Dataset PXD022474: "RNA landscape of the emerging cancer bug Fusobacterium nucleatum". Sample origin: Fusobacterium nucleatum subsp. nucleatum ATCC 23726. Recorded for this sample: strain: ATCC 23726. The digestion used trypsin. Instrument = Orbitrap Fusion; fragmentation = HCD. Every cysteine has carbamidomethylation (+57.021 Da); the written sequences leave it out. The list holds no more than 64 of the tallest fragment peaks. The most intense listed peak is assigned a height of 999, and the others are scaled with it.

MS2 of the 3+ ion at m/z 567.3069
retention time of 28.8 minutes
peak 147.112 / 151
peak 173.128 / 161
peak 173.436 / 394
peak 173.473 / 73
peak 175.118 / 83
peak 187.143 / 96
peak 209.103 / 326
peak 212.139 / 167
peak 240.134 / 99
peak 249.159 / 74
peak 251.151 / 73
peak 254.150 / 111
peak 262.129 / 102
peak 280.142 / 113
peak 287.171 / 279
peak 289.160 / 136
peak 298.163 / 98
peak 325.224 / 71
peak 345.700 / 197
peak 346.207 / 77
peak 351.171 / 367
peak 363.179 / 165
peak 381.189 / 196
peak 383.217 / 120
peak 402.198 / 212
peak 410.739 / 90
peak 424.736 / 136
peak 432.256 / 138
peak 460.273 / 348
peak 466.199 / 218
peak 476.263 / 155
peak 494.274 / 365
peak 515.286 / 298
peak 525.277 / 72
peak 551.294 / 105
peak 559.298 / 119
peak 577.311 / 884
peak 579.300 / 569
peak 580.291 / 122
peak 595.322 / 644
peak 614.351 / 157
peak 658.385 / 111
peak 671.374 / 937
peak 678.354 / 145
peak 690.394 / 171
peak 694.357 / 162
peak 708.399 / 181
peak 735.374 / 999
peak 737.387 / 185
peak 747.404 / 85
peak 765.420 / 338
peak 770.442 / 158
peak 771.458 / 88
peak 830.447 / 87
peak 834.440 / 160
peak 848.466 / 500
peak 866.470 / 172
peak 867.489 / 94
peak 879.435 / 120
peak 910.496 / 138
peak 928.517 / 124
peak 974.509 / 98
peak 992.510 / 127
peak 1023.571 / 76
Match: HAATLTLGTVGVLDGM(ox)K (uncertain); else HAATLTLGTVGVIDGM(ox)K (uncertain)
Neutral mass: 1698.899 Da
Fragment ions, taking the likeliest candidate:
ion	m/z
y1	147.112
y3	351.171
y4	466.199
y6	678.354
y7	735.374
y8	834.440
y10	992.510
b2	209.103
b3	280.142
b4	381.189
b5	494.274
b6	595.322
b6^2	298.163
b7	708.399
b8	765.420
b8^2	383.217
b9	866.470
y3-64	287.171
y4-64	402.198
y5-64	515.286
y6-64	614.351
y7-64	671.374
y8-64	770.442
y10-64	928.517
y10-18	974.509
b3-18	262.129
b4-18	363.179
b5-18	476.263
b6-18	577.311
b6-18^2	289.160
b7-18	690.394
b7-18^2	345.700
b8-18	747.404
b9-18	848.466
b9-18^2	424.736